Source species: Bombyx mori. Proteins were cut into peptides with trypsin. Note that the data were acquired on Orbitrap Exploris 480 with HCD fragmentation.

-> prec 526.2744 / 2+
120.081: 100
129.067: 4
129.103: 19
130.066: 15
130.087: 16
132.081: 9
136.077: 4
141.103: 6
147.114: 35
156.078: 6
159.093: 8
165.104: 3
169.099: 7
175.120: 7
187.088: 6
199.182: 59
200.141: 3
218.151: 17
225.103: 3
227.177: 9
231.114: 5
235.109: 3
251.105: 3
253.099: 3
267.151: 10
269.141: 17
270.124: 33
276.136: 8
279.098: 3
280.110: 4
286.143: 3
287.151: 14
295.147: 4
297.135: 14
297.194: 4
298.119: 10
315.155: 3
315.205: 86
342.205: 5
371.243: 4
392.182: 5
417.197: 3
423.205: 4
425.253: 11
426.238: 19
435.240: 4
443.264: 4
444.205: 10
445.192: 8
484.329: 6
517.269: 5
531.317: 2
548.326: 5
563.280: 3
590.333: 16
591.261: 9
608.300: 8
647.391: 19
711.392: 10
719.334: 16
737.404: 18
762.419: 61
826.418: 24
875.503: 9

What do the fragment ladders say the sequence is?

Precursor m/z 526.2744 at 2+ works out to 1050.534 Da neutral mass.

y ions: C-terminus first, starting mass water plus a proton (19.018):
y1 147.114: +128.096 = K
y2 218.151: +71.037 = A
y3 315.205: +97.054 = P
y4 443.264: +128.059 = Q
y5 590.333: +147.069 = F
y6 737.404: +147.071 = F
Mass difference, last y ion to MH+: 314.14 = a gap that could be Q + W

Partial sequence: (314.14 Da)FFQPAK.

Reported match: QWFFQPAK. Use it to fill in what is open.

- QW: calculated 314.138, observed 314.14
The peptide's calculated mass is 1050.529 Da.

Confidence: high, 99%
Fragment ions:
imm F: 120.081
y3: 315.205
y1: 147.114
y4-17: 426.238
y1-18: 129.103
y6: 737.404
y2: 218.151
y5: 590.333
b5-18: 719.334
y1-17: 130.087
b2-18: 297.135
a2: 287.151
y4-18: 425.253
b2-17: 298.119
b3-18: 444.205
int FF-28: 267.151
int FQ: 276.136
imm W: 159.093
b3-17: 445.192
int PA: 169.099
int PA-28: 141.103
precursor-18^2: 517.269
int FF: 295.147
y4: 443.264
int FFQ: 423.205
y3-18: 297.194
y2-18: 200.141